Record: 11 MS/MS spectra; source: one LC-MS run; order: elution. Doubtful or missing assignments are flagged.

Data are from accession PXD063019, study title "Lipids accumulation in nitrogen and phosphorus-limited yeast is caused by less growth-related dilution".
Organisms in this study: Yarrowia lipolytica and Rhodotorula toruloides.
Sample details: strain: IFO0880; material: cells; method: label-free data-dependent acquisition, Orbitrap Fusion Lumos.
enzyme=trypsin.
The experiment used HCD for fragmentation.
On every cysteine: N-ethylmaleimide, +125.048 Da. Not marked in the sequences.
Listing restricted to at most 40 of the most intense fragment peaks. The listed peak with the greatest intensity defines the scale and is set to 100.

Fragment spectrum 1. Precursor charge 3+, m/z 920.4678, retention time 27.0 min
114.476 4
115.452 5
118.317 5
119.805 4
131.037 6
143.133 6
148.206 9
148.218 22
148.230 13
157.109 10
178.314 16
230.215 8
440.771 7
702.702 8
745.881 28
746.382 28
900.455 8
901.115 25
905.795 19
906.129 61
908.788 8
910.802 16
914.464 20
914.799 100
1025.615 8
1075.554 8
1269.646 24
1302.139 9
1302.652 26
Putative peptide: RPSTLSSASTSSATRPPPSSAGPTTTTR
Confidence: toss-up
Annotation: 157.109: y1-H2O; 745.881: b15++; 746.382: b15++ 13C; 914.464: precursor-H2O+++; 914.799: precursor-NH3+++; 1075.554: b11; 1269.646: y13; 1302.139: y27++

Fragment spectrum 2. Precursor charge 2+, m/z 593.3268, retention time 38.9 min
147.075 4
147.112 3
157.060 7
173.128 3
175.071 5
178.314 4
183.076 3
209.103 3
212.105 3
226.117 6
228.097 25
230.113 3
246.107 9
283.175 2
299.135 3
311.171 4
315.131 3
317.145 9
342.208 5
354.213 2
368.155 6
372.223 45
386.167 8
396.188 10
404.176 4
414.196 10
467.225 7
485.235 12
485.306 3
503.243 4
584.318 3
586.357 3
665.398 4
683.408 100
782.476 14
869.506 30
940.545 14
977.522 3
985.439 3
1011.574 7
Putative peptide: SSAASVPTLPQK
Confidence: near certain
Monoisotopic mass: 1184.6401 Da | Bonds covered: 9 of 11 | Source protein: Proteophosphoglycan ppg4 (FGENESH: predicted gene_1.600, A0A0K3C508) | Position in protein: 232-243 | Order not shown by the fragments: P10-Q11
Annotation: 147.075: a2; 147.112: y1; 157.060: b2-H2O; 175.071: b2; 226.117: int PQ; 228.097: b3-H2O; 230.113: int SAA; 246.107: b3; 299.135: b4-H2O; 317.145: b4; 342.208: y6++; 354.213: y3-H2O; 372.223: y3; 386.167: b5-H2O; 404.176: b5; 485.235: b6-H2O; 485.306: y4; 503.243: b6; 584.318: precursor-H2O++; 586.357: y5; 665.398: y6-H2O; 683.408: y6; 782.476: y7; 869.506: y8; 940.545: y9; 1011.574: y10

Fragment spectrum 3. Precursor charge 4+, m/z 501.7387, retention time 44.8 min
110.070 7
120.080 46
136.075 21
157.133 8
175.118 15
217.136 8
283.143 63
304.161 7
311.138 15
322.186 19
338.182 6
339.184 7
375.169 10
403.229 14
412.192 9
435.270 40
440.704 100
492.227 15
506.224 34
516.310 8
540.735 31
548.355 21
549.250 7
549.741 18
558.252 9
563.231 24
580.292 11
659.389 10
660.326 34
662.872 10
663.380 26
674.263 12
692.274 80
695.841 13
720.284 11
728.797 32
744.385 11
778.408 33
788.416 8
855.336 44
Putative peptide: RQASHGGEGMSQDDLLFR
Confidence: near certain
Monoisotopic mass: 2002.9279 Da | Bonds covered: 11 of 17 | Order not shown by the fragments: R1-H5, G6-E8
Annotation: 110.070: H immonium; 120.080: F immonium; 175.118: y1; 322.186: y2; 412.192: b8++; 435.270: y3; 440.704: b9++; 506.224: b10++; 540.735: b11-H2O++; 548.355: y4; 549.741: b11++; 580.292: b5; 663.380: y5; 720.284: b14-NH3++; 728.797: b14++; 778.408: y6

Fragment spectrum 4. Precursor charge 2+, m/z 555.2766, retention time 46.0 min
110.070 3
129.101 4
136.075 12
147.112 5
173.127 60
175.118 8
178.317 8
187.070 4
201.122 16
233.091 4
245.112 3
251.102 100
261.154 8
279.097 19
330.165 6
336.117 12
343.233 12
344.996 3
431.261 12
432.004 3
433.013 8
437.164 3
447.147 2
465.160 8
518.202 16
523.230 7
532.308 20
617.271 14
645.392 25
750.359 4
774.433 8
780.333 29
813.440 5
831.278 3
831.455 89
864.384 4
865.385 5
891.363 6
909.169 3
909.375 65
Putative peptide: DYGELTGLNK
Confidence: near certain
Monoisotopic mass: 1108.5401 Da | Bonds covered: 7 of 9 | Order not shown by the fragments: D1-Y2, G7-L8
Annotation: 129.101: y1-H2O; 136.075: Y immonium; 147.112: y1; 187.070: int GE; 251.102: a2; 261.154: y2; 279.097: b2; 336.117: b3; 431.261: y4; 437.164: a4; 447.147: b4-H2O; 465.160: b4; 532.308: y5; 645.392: y6; 774.433: y7; 813.440: y8-H2O; 831.455: y8
Likely also present: SIEYVCDR (2+, m/z 555.25): 175.118: y1; 201.122: b2; 330.165: b3; 518.202: y3; 617.271: y4; 780.333: y5; 909.375: y6

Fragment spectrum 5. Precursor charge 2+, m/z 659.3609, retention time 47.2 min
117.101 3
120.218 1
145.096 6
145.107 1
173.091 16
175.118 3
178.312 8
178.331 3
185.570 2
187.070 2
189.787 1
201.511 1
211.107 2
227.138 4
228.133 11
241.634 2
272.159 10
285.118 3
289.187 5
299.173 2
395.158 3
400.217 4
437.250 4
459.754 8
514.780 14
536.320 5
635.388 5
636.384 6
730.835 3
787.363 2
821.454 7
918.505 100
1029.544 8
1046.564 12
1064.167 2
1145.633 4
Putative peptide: TAVQPGEVVYVR
Confidence: near certain
Monoisotopic mass: 1316.7089 Da | Bonds covered: 8 of 11 | Order not shown by the fragments: T1-A2, G6-E7, Y10-V11
Annotation: 145.096: a2; 173.091: b2; 175.118: y1; 187.070: int GE; 228.133: int VQ; 272.159: b3; 299.173: int AVQ; 400.217: b4; 437.250: y3; 459.754: y8++; 514.780: y9-H2O++; 536.320: y4; 635.388: y5; 821.454: y7; 918.505: y8; 1029.544: y9-NH3; 1046.564: y9; 1145.633: y10

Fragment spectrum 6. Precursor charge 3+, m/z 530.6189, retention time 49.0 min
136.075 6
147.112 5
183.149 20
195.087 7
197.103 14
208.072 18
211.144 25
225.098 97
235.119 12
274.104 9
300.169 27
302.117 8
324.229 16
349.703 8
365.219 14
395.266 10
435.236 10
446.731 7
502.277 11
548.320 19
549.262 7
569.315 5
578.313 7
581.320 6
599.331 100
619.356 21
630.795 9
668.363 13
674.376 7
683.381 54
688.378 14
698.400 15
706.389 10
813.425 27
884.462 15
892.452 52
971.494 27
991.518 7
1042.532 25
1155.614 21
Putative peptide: SHPLLASADVPHFAK
Confidence: near certain
Monoisotopic mass: 1588.8362 Da | Bonds covered: 11 of 14 | Order not shown by the fragments: S1-H2, P3-L4, F13-A14
Annotation: 147.112: y1; 183.149: int PL-CO; 197.103: a2; 211.144: int PL; 225.098: b2; 235.119: int HP; 274.104: int SAD; 300.169: y5++; 324.229: int PLL; 349.703: y6++; 365.219: y3; 395.266: int PLLA; 435.236: b4; 446.731: b9++; 502.277: y4; 548.320: b5; 578.313: y11++; 599.331: y5; 619.356: b6; 674.376: y13-H2O++; 683.381: y13++; 688.378: b7-H2O; 698.400: y6; 706.389: b7; 813.425: y7; 884.462: y8; 892.452: b9; 971.494: y9; 991.518: b10; 1042.532: y10; 1155.614: y11

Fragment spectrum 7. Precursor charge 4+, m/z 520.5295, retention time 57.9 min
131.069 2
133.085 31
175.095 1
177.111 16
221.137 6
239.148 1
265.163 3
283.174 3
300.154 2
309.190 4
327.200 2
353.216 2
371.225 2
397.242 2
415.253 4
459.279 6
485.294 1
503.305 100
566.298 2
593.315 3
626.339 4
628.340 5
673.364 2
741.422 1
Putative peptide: TTVGYGHIGDGNLHINIVAK
Confidence: toss-up
Annotation: 593.315: y17+++; 626.339: y18+++

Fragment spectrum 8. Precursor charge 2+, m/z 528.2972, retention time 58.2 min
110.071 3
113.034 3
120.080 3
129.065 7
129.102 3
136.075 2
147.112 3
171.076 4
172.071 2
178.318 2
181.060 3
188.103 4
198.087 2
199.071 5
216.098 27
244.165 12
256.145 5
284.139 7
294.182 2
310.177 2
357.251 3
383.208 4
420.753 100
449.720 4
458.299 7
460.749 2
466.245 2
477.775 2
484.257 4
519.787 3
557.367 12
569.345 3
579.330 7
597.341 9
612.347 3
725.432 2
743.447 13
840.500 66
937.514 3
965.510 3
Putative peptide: TNPWVTLPK
Confidence: near certain
Monoisotopic mass: 1054.5811 Da | Bonds covered: 8 of 8 | Order not shown by the fragments: none
Annotation: 129.102: y1-H2O; 147.112: y1; 188.103: a2; 198.087: b2-H2O; 199.071: b2-NH3; 216.098: b2; 244.165: y2; 256.145: int PW-CO; 284.139: int PW; 357.251: y3; 383.208: int PWV; 420.753: y7++; 458.299: y4; 477.775: y8++; 484.257: int PWVT; 519.787: precursor-NH3++; 557.367: y5; 597.341: int PWVTL; 725.432: y6-H2O; 743.447: y6; 840.500: y7; 937.514: y8-NH3

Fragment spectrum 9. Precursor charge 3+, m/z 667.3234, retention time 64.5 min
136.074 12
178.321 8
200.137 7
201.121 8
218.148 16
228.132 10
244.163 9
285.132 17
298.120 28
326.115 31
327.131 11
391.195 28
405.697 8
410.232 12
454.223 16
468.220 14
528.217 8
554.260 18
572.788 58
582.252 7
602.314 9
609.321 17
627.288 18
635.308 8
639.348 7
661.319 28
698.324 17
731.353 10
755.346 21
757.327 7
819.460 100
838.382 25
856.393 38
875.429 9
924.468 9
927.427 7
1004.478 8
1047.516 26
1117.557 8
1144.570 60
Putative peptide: FHQDVAGTPCPIYIDAK
Confidence: near certain
Monoisotopic mass: 1998.9509 Da | Bonds covered: 11 of 16 | Order not shown by the fragments: F1-H2, Q3-D4, P11-I12, Y13-D15
Annotation: 136.074: Y immonium; 200.137: y2-H2O; 201.121: y2-NH3; 218.148: y2; 228.132: int VAG; 285.132: b2; 298.120: int PC-CO; 326.115: int PC; 410.232: y7++; 468.220: b9-H2O++; 528.217: b4; 572.788: y9++; 582.252: b10-H2O++; 602.314: int PIYID; 609.321: y5; 627.288: b5; 661.319: precursor-H2O+++; 698.324: b6; 755.346: b7; 819.460: y7; 838.382: b8-H2O; 856.393: b8; 927.427: b16++; 1047.516: y8; 1144.570: y9

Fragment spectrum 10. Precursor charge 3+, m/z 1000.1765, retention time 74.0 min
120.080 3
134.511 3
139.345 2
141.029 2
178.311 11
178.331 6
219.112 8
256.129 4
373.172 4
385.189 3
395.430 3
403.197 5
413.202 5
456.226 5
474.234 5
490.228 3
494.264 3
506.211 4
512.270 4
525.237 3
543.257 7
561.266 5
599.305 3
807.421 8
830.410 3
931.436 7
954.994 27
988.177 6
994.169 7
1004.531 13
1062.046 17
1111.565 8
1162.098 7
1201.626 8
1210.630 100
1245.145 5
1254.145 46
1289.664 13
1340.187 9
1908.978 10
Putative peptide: FATTASPTVDVPMAVINRPVPSQLDEDK
Confidence: very likely
Monoisotopic mass: 2997.5117 Da | Bonds covered: 11 of 27 | Source protein: Sulfiredoxin (FGENESH: predicted gene_5.320, A0A0K3CAY9) | Position in protein: 18-45 | Order not shown by the fragments: F1-A2, T8-V9, P12-V20, P21-L24, D25-K28
Annotation: 120.080: F immonium; 219.112: b2; 256.129: int ASP; 373.172: y3-H2O; 403.197: b4-H2O; 413.202: int PTVD; 474.234: b5-H2O; 506.211: y4; 512.270: int PTVDV; 561.266: b6-H2O; 931.436: y8; 954.994: y17++; 994.169: precursor-H2O+++; 1004.531: y18++; 1062.046: y19++; 1162.098: y21++; 1201.626: y22-H2O++; 1210.630: y22++; 1245.145: y23-H2O++; 1254.145: y23++; 1289.664: y24++; 1340.187: y25++; 1908.978: y17

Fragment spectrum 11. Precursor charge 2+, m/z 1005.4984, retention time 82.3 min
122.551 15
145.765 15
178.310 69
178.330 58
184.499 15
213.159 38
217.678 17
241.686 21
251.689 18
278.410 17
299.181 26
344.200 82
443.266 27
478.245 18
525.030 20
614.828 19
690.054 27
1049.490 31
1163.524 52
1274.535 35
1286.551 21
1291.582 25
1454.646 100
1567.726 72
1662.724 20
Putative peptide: VLMVLYQNDIMDEDAIK
Confidence: very likely
Monoisotopic mass: 2008.9850 Da | Bonds covered: 7 of 16 | Order not shown by the fragments: V1-L2, D9-K17
Annotation: 213.159: b2; 344.200: b3; 443.266: b4; 1049.490: y9; 1163.524: y10; 1291.582: y11; 1454.646: y12; 1567.726: y13; 1662.724: b14-NH3